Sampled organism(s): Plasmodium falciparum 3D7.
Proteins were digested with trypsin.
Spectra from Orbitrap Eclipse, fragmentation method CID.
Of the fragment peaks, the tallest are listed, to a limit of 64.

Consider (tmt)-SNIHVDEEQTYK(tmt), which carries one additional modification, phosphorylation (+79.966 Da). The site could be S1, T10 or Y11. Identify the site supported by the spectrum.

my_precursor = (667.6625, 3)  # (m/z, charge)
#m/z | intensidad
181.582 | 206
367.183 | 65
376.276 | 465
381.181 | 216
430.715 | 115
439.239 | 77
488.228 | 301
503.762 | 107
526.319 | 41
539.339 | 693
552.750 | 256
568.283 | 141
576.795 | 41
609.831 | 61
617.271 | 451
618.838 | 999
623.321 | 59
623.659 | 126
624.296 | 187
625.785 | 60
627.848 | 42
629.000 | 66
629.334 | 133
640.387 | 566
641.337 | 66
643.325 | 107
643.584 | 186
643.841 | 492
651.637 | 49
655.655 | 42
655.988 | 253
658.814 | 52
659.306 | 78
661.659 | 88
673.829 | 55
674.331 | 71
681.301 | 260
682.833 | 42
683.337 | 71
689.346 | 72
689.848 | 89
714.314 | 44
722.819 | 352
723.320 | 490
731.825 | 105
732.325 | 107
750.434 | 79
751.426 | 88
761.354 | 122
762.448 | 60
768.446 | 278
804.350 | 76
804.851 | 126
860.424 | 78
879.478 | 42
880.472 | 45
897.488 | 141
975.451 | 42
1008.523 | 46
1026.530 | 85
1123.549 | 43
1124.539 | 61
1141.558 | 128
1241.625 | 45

The modification is placed on S1, which gives (tmt)-S(ph)NIHVDEEQTYK(tmt). The modification must be on S1, not on T10, to fit b6 2+ at 488.228, b8 2+ at 617.271 and y3 at 640.387. For y2 at 539.339, b8 2+ at 617.271 and y3 at 640.387, S1 gives a match and placement on Y11 gives none.

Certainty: 0.99
Fragment assignments:
376.276: y1
381.181: b4 2+
430.715: b5 2+
439.239: b6-H3PO4 2+
488.228: b6 2+
503.762: b7-H3PO4 2+
526.319: b3-H3PO4
539.339: y2
552.750: b7 2+
568.283: b8-H3PO4 2+
617.271: b8 2+
624.296: b3
640.387: y3
661.659: prec-H2O 3+
681.301: b9 2+
682.833: b10-H3PO4 2+
689.346: y9 2+
689.848: y9 2+ isotope
722.819: b10-H2O 2+
723.320: b10-H2O 2+ isotope
731.825: b10 2+
732.325: b10 2+ isotope
750.434: y4-H2O
751.426: y4-NH3
761.354: b4
762.448: b5-H3PO4
768.446: y4
804.350: b11-H2O 2+
804.851: b11-H2O 2+ isotope
860.424: b5
879.478: y5-H2O
897.488: y5
975.451: b6
1008.523: y6-H2O
1026.530: y6
1123.549: y7-H2O
1124.539: y7-NH3
1141.558: y7